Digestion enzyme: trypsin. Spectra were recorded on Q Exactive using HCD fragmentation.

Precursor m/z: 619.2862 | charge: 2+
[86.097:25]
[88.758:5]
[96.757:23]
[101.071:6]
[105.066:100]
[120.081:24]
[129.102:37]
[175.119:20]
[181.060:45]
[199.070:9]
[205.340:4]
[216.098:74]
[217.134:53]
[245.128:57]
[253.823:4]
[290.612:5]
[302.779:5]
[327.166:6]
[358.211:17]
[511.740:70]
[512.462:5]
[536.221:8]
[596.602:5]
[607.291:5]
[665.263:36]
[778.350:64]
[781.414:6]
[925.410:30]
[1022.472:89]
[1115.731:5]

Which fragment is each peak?
175.119: y1, 536.221: y4, 665.263: y5, 778.350: y6, 925.410: y7, 1022.472: y8, 511.740: y8²⁺, 216.098: b2, 199.070: b2-NH3, 217.134: PF-CO internal, 245.128: PF internal, 358.211: PFI internal, 86.097: Imm-L/I, 101.071: Imm-Q, 120.081: Imm-F

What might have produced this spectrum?
SQPFIEC[Carbamidomethyl]NSR [high, 99%]